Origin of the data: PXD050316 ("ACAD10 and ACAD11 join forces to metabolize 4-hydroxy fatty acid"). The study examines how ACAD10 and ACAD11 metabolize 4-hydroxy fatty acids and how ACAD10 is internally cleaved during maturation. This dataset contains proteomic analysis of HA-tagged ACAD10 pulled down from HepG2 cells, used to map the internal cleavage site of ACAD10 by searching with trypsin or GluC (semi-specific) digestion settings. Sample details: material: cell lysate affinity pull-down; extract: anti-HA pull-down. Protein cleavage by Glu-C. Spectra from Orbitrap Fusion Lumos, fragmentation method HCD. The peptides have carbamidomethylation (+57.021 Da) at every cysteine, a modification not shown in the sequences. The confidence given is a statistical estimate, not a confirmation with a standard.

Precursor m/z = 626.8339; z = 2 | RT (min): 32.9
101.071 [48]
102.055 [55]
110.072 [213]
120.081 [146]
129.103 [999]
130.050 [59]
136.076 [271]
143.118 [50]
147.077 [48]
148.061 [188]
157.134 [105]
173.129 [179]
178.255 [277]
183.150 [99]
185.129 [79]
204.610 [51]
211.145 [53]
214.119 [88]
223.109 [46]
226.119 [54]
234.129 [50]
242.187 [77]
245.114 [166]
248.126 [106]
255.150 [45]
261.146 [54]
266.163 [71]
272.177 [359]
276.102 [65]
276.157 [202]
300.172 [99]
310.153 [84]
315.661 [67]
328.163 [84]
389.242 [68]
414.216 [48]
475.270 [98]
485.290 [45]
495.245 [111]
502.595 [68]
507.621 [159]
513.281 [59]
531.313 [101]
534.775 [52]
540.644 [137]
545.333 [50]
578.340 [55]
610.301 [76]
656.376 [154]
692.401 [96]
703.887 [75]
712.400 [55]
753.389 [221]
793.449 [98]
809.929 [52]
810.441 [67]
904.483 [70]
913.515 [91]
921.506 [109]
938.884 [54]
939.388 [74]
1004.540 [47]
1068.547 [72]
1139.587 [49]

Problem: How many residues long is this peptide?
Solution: 11 amino acid residues.

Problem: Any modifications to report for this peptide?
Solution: Yes, the following: oxidation on M3.

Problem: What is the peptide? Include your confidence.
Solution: LAM(+15.99)QTFGVLKE
Probability correct: 99%

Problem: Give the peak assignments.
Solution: Imm-Q (101.071), Imm-E (102.055), Imm-F (120.081), y1-H2O (130.050), y1 (148.061), a2 (157.134), b2 (185.129), y2 (276.157), y3 (389.242), y9²⁺ (534.775), y5 (545.333), y6 (692.401), y7 (793.449), y8-NH3 (904.483), b9-CH4SO (913.515), y8 (921.506), y9-CH4SO (1004.540), y9 (1068.547), y10 (1139.587)

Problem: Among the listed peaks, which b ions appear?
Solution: b2.

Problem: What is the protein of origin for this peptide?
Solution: ATP-dependent RNA helicase DDX18 (DDX18, Q9NVP1), residues 263 to 273.

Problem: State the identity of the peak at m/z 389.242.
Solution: Ion: y3. m/z: 389.242. Corresponds to the last 3 residues (LKE), charge 1+.